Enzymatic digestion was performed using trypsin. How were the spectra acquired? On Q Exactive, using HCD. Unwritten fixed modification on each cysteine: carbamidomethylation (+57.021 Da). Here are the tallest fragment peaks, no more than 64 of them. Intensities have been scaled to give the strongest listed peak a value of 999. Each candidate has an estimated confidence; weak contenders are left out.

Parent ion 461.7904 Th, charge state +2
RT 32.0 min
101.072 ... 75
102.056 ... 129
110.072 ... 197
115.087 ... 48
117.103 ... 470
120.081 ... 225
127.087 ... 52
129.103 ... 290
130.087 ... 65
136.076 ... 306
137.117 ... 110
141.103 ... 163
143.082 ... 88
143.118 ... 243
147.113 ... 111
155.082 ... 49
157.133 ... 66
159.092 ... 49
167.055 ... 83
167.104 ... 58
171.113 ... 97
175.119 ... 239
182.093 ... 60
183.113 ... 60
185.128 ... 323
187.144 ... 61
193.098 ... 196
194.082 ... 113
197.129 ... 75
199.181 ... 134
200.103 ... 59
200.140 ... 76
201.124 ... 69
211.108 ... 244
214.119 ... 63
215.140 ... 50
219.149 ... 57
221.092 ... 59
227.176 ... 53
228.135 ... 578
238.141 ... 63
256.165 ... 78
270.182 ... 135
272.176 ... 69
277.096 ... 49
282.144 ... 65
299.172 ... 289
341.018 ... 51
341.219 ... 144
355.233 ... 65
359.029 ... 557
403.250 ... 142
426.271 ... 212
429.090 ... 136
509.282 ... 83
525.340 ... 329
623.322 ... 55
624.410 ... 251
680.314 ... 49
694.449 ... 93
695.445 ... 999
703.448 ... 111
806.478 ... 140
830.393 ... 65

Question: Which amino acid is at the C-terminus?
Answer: Arginine [R].

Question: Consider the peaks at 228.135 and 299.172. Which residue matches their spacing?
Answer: Measured gap 71.037 versus residue mass 71.037: a match to alanine (A).

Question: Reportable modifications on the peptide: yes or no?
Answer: Yes, the following: a heavy SILAC label on R9.

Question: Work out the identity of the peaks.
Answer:
m/z 101.072: imm Q
m/z 185.128: y1
m/z 200.140: a2
m/z 211.108: b2-NH3
m/z 228.135: b2
m/z 256.165: y2
m/z 270.182: internal AVV
m/z 282.144: b3-NH3
m/z 299.172: b3
m/z 341.219: internal AVVA
m/z 355.233: y3
m/z 426.271: y4
m/z 525.340: y5
m/z 624.410: y6
m/z 695.445: y7
m/z 806.478: y8-NH3

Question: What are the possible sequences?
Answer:
- VQAVVAVAR(+10.01), probability 0.99